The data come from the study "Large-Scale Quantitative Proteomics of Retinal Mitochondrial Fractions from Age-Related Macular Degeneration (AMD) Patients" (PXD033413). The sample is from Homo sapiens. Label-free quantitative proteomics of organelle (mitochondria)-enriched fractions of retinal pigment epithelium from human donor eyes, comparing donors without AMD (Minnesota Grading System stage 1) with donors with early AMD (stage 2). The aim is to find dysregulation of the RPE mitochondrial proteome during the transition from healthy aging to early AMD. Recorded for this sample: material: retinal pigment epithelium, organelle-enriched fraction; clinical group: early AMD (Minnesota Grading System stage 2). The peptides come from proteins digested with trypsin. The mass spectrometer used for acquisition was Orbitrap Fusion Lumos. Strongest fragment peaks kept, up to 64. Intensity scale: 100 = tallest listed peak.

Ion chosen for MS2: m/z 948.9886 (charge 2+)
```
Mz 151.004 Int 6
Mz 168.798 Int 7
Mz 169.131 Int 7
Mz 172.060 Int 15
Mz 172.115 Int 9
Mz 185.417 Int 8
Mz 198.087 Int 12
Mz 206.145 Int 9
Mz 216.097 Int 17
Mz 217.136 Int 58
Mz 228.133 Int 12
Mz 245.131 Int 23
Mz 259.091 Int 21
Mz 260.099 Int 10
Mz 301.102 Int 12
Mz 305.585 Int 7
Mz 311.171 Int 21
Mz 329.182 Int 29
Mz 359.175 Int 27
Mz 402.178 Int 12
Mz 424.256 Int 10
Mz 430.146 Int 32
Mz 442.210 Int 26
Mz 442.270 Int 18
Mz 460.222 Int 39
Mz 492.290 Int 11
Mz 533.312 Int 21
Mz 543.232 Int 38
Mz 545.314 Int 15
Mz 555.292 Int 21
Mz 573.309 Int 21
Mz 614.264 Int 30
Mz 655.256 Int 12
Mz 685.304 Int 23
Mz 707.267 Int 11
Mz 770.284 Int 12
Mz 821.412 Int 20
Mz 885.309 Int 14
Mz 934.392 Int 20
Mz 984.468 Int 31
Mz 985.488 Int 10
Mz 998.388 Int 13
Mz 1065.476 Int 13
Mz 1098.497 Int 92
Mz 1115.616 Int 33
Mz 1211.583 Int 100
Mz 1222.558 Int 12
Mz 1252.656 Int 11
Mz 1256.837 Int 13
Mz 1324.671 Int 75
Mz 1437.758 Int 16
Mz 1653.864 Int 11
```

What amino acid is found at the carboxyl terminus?
Residue: lysine (K).

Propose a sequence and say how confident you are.
MINTLILNYC[+57.0215]QC[+57.0215]LLK (very high, 99%)

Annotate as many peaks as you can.
- y4+, 533.312
- y6+, 821.412
- y7+, 984.468
- y8+, 1098.497
- y9+, 1211.583
- y10+, 1324.671
- y11+, 1437.758
- b2+, 245.131
- b3+, 359.175
- b4+, 460.222
- b5+, 573.309
- b4-H2O+, 442.210
- b5-H2O+, 555.292
- a2+, 217.136
- a5+, 545.314
- NT-H2O internal, 198.087
- NT internal, 216.097
- IN internal, 228.133
- INT-H2O internal, 311.171
- INT internal, 329.182
- QC[+57.0215]L internal, 402.178

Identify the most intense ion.
What appears at m/z 1211.583 is y9+, namely the last 9 residues (LNYCQCLLK), charge 1+.

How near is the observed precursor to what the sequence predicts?
With a calculated m/z of 948.9908, the error comes to -2.4 ppm.

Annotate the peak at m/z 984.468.
That's y7+ at m/z 984.468, in other words the last 7 residues (YCQCLLK), charge 1+.